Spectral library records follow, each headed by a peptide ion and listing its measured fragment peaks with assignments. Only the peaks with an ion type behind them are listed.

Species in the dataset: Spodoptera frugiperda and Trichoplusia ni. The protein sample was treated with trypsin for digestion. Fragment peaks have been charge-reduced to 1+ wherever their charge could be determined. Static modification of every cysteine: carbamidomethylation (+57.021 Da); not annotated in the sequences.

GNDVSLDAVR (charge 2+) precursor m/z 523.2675
112.087 (0.024) "imm. R-NH3"
143.118 (0.030) "internal AV-CO"
144.076 (0.027) "a_2"
155.045 (0.150) "b_2-NH3"
158.092 (0.079) "y_1-NH3"
159.077 (0.031) "internal DA-CO"
169.097 (0.041) "internal VS-H2O"
171.113 (0.031) "internal AV"
172.072 (0.334) "b_2"
173.129 (0.095) "internal SL-CO"
175.119 (0.436) "y_1"
183.113 (0.036) "internal SL-H2O"
187.072 (0.034) "internal DA"
187.108 (0.165) "internal VS"
201.124 (0.199) "internal SL"
229.118 (0.034) "internal LD"
230.077 (0.062) "internal ND"
257.161 (0.062) "y_2-NH3"
269.089 (0.075) "b_3-H2O"
270.072 (0.183) "b_3-NH3"
274.188 (0.054) "y_2"
287.099 (0.514) "b_3"
316.150 (0.075) "internal SLD"
328.198 (0.029) "y_3-NH3"
345.224 (0.394) "y_3"
387.187 (0.064) "internal SLDA"
443.229 (0.040) "y_4-NH3"
460.251 (0.263) "y_4"
573.338 (0.170) "y_5"
660.368 (1.000) "y_6"
759.436 (0.228) "y_7"
874.462 (0.189) "y_8"
Est. probability: 0.99

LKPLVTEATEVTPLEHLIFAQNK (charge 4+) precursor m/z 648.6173
110.072 (0.121) "imm. H"
120.081 (0.590) "imm. F"
129.102 (1.000) "y_1-H2O"
130.087 (0.069) "y_1-NH3"
147.113 (0.135) "y_1"
242.186 (0.106) "b_2"
244.129 (0.058) "y_2-NH3"
261.159 (0.454) "y_2"
302.135 (0.048) "internal TEA"
310.214 (0.133) "internal PLV"
312.156 (0.073) "internal VTE-H2O"
330.165 (0.069) "internal VTE"
340.187 (0.218) "internal PLE"
372.187 (0.045) "y_3-NH3"
460.251 (0.082) "y_4"
477.245 (0.041) "internal PLEH"
540.304 (0.079) "internal PLVTE"
590.333 (0.112) "internal PLEHL"
607.323 (0.185) "y_5"
611.343 (0.045) "internal PLVTEA"
703.416 (0.066) "internal PLEHLI"
720.405 (0.154) "y_6"
781.490 (0.041) "b_7"
833.487 (0.119) "y_7"
970.548 (0.193) "y_8"
1082.616 (0.046) "b_10"
1099.591 (0.087) "y_9"
1291.709 (0.063) "y_11-H2O"
1309.728 (0.632) "y_11"
1410.775 (0.189) "y_12"
1509.853 (0.048) "y_13"
Est. probability: 0.99

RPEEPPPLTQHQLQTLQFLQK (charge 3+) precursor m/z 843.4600
110.071 (0.698) "imm. H"
120.081 (0.556) "imm. F"
129.102 (1.000) "y_1-H2O"
130.086 (0.283) "y_1-NH3"
147.113 (0.535) "y_1"
257.161 (0.173) "y_2-H2O"
258.144 (0.342) "y_2-NH3"
275.170 (0.153) "y_2"
388.256 (0.109) "y_3"
494.228 (0.165) "b_4-H2O"
512.245 (0.365) "b_4"
535.323 (0.133) "y_4"
609.294 (0.205) "b_5"
706.352 (0.213) "b_6"
762.404 (0.210) "b_13²⁺"
803.400 (0.152) "b_7"
826.441 (0.148) "b_14²⁺"
867.949 (0.149) "b_15-H2O²⁺"
916.486 (0.106) "b_8"
989.539 (0.125) "a_9"
997.533 (0.281) "b_17²⁺"
1017.536 (0.146) "b_9"
1071.066 (0.130) "b_18²⁺"
1118.642 (0.202) "y_9"
1145.594 (0.346) "b_10"
1254.658 (0.124) "a_11"
1282.660 (0.094) "b_11"
1410.712 (0.561) "b_12"
1752.905 (0.278) "b_15"
1848.970 (0.155) "b_16-NH3"
1865.993 (0.269) "b_16"
Est. probability: 0.99

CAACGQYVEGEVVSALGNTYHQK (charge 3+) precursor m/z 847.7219
110.072 (0.191) "imm. H"
129.103 (0.138) "y_1-H2O"
130.086 (0.085) "y_1-NH3"
133.043 (0.303) "a_1"
136.076 (0.486) "imm. Y"
141.066 (0.201) "internal SA-H2O"
147.113 (0.142) "y_1"
159.076 (0.087) "internal SA"
169.061 (0.089) "internal EG-H2O"
169.097 (0.085) "internal VS-H2O"
171.150 (0.058) "internal VV-CO"
186.087 (0.171) "internal GQ"
187.071 (0.296) "internal EG"
187.107 (0.059) "internal VS"
199.144 (0.063) "internal VV"
201.124 (0.167) "internal VE-CO"
204.080 (0.781) "a_2"
229.118 (0.185) "internal VE"
232.075 (0.773) "b_2"
235.144 (0.097) "internal YV-CO"
257.161 (0.115) "y_2-H2O"
258.145 (0.229) "y_2-NH3"
263.137 (0.102) "internal YV"
266.125 (0.154) "internal HQ"
275.171 (0.148) "y_2"
285.156 (0.103) "internal LGN"
286.139 (0.176) "internal VEG"
298.104 (0.176) "internal EGE-H2O"
303.112 (0.966) "b_3"
316.114 (0.221) "internal EGE"
346.118 (0.278) "internal CGQ"
349.151 (0.134) "internal GQY"
412.231 (0.538) "y_3"
415.184 (0.133) "internal VEGE"
417.153 (0.071) "internal ACGQ"
463.145 (0.115) "b_4"
509.182 (0.121) "internal CGQY"
575.295 (0.197) "y_4"
631.199 (0.071) "b_6-NH3"
648.223 (0.275) "b_6"
676.341 (0.118) "y_5"
790.388 (0.154) "y_6"
794.257 (0.091) "b_7-NH3"
811.286 (0.360) "b_7"
816.400 (0.102) "y_15²⁺"
830.379 (0.150) "y_7-NH3"
893.332 (0.074) "b_8-NH3"
910.353 (0.464) "b_8"
943.466 (0.115) "y_8-NH3"
960.491 (0.575) "y_8"
1031.530 (0.291) "y_9"
1039.399 (0.076) "b_9"
1096.418 (0.130) "b_10"
1101.537 (0.096) "y_10-NH3"
1118.560 (1.000) "y_10"
1207.455 (0.086) "b_11-H2O"
1217.629 (0.542) "y_11"
1225.461 (0.215) "b_11"
1316.701 (0.185) "y_12"
1324.530 (0.079) "b_12"
1502.757 (0.223) "y_14"
1631.802 (0.165) "y_15"
1730.871 (0.061) "y_16"
Est. probability: 0.99

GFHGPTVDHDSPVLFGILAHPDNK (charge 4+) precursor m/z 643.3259
110.071 (1.000) "imm. H"
120.081 (0.897) "imm. F"
129.102 (0.399) "y_1-H2O"
130.086 (0.149) "y_1-NH3"
143.118 (0.143) "internal GI-CO"
147.113 (0.226) "y_1"
157.133 (0.067) "internal LA-CO"
169.133 (0.242) "internal PV-CO"
171.113 (0.103) "internal GI"
177.102 (0.098) "a_2"
185.092 (0.054) "internal SP"
185.128 (0.056) "internal LA"
195.089 (0.077) "internal HG"
197.128 (0.183) "internal PV"
201.123 (0.076) "internal TV"
209.102 (0.060) "internal AH"
213.087 (0.070) "internal PD"
235.117 (0.052) "internal HP"
237.122 (0.058) "y_4²⁺"
244.129 (0.080) "y_2-NH3"
261.156 (0.386) "y_2"
284.159 (0.065) "internal SPV"
310.211 (0.059) "internal PVL"
318.181 (0.063) "internal LFG"
322.185 (0.081) "internal LAH"
324.145 (0.259) "b_3-H2O"
342.155 (0.275) "b_3"
376.182 (0.071) "y_3"
399.177 (0.125) "b_4"
455.220 (0.052) "y_4-H2O"
456.207 (0.061) "y_4-NH3"
473.236 (0.508) "y_4"
592.282 (0.118) "y_5-H2O"
610.292 (0.161) "y_5"
681.330 (0.149) "y_6"
794.416 (0.163) "y_7"
811.368 (0.059) "b_8"
964.512 (0.202) "y_9"
1063.457 (0.153) "b_10"
1111.591 (0.082) "y_10"
1132.474 (0.140) "b_11-H2O"
1150.489 (0.387) "b_11"
1229.519 (0.069) "b_12-H2O"
1247.537 (0.244) "b_12"
1318.615 (0.198) "a_13"
1346.608 (0.360) "b_13"
1431.697 (0.073) "a_14"
1459.693 (0.276) "b_14"
1645.751 (0.057) "b_16-H2O"
1663.778 (0.141) "b_16"
Est. probability: 0.99

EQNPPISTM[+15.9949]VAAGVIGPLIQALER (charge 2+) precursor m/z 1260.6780
129.065 (0.031) "internal AG"
175.118 (0.240) "y_1"
183.149 (0.046) "internal PI-CO"
184.108 (0.036) "internal NP-CO"
211.144 (0.031) "internal PI"
212.103 (0.035) "internal NP"
240.099 (0.141) "b_2-H2O"
258.109 (0.117) "b_2"
298.176 (0.018) "internal PIS"
304.161 (0.085) "y_2"
308.196 (0.480) "internal PPI"
309.157 (0.025) "internal NPP"
354.139 (0.240) "b_3-H2O"
372.151 (0.046) "b_3"
395.228 (0.222) "internal PPIS"
417.247 (0.039) "y_3"
451.193 (0.086) "b_4-H2O"
488.280 (0.136) "y_4"
549.227 (0.023) "b_5-NH3"
566.260 (0.024) "b_5"
599.319 (0.026) "y_5-NH3"
616.343 (0.203) "y_5"
643.308 (0.025) "internal PPISTM[+15.9949]"
661.327 (0.030) "b_6-H2O"
729.424 (0.031) "y_6"
939.558 (0.196) "y_8"
979.560 (0.028) "y_9-NH3"
996.584 (1.000) "y_9"
1066.604 (0.029) "y_21-NH3²⁺"
1109.678 (0.287) "y_10"
1208.732 (0.161) "y_11"
1265.758 (0.713) "y_12"
1336.798 (0.613) "y_13"
1407.831 (0.750) "y_14"
1506.898 (0.203) "y_15"
1589.930 (0.175) "y_16-CH4SO"
1690.974 (0.083) "y_17-CH4SO"
1778.009 (0.418) "y_18-CH4SO"
1842.005 (0.118) "y_18"
1891.092 (0.028) "y_19-CH4SO"
2085.215 (0.917) "y_21-CH4SO"
2149.204 (0.977) "y_21"
Est. probability: 0.99